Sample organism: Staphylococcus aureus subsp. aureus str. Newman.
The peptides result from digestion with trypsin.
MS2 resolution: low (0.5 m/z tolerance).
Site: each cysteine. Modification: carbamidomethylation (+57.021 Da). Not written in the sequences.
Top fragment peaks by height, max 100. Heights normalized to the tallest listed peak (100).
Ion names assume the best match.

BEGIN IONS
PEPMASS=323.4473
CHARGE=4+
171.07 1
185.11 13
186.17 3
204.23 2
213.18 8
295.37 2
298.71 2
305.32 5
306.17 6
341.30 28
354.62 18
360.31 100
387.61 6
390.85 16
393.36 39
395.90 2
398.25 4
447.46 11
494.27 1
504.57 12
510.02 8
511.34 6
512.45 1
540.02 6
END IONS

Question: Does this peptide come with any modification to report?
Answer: Nope.

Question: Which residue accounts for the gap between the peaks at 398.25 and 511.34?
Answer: The spacing comes out at 113.09. That corresponds to leucine or isoleucine (L/I), residue mass 113.08.

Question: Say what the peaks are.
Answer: a2 185.11, b2 213.18, y7(3+) 298.71, y5(2+) 341.30, y9(3+) 360.31, y6(2+) 390.85, y10(3+) 393.36, b4 398.25, y7(2+) 447.46, y8(2+) 504.57, b5 511.34, b5+i 512.45, y9(2+) 540.02

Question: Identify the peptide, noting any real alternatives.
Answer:
  LVANLVHHFLK	99%

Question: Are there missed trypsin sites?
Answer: Missed sites: 0.